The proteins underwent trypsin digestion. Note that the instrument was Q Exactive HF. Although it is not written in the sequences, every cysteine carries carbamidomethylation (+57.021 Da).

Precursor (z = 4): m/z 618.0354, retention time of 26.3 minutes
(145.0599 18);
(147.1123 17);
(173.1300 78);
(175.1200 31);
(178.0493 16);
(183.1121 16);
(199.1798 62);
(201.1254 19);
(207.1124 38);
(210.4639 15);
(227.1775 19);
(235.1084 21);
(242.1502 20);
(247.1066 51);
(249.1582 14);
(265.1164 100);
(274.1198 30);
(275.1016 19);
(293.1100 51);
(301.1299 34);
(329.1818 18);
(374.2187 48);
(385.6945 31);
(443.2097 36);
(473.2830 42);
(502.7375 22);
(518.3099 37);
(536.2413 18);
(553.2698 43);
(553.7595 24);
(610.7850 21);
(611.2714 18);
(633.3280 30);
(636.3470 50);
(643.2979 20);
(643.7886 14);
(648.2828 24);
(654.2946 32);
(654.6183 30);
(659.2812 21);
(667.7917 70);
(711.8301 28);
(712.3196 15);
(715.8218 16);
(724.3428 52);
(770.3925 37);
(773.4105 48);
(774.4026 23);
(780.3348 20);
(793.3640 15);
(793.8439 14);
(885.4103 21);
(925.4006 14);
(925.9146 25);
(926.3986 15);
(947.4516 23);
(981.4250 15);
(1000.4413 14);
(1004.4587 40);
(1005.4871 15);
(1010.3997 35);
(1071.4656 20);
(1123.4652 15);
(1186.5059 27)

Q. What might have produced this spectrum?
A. GSFSIQYTYHVDAN(+0.98)DHDQSRK, confident

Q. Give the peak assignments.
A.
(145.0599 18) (b2+);
(147.1123 17) (y1+);
(173.1300 78) (?);
(175.1200 31) (?);
(178.0493 16) (?);
(183.1121 16) (?);
(199.1798 62) (?);
(201.1254 19) (?);
(207.1124 38) (?);
(210.4639 15) (?);
(227.1775 19) (?);
(235.1084 21) (?);
(242.1502 20) (?);
(247.1066 51) (?);
(249.1582 14) (?);
(265.1164 100) (?);
(274.1198 30) (b3-H2O+);
(275.1016 19) (?);
(293.1100 51) (?);
(301.1299 34) (?);
(329.1818 18) (int. SIQ);
(374.2187 48) (?);
(385.6945 31) (y6++);
(443.2097 36) (y7++);
(473.2830 42) (?);
(502.7375 22) (?);
(518.3099 37) (y4+);
(536.2413 18) (y9++);
(553.2698 43) (?);
(553.7595 24) (?);
(610.7850 21) (?);
(611.2714 18) (?);
(633.3280 30) (y5+);
(636.3470 50) (?);
(643.2979 20) (y11++);
(643.7886 14) (?);
(648.2828 24) (?);
(654.2946 32) (?);
(654.6183 30) (?);
(659.2812 21) (?);
(667.7917 70) (?);
(711.8301 28) (y12++);
(712.3196 15) (?);
(715.8218 16) (?);
(724.3428 52) (?);
(770.3925 37) (y6+);
(773.4105 48) (?);
(774.4026 23) (?);
(780.3348 20) (?);
(793.3640 15) (y13++);
(793.8439 14) (?);
(885.4103 21) (y7+);
(925.4006 14) (y15++);
(925.9146 25) (?);
(926.3986 15) (?);
(947.4516 23) (?);
(981.4250 15) (?);
(1000.4413 14) (y8+);
(1004.4587 40) (?);
(1005.4871 15) (?);
(1010.3997 35) (?);
(1071.4656 20) (y9+);
(1123.4652 15) (?);
(1186.5059 27) (y10+)

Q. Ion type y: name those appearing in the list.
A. y1, y4, y5, y6, y7, y8, y9, y10, y11, y12, y13 and y15.

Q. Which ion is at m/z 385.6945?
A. The peak at m/z 385.6945 is the ion y6++, which here means the last 6 residues (HDQSRK), charge 2+.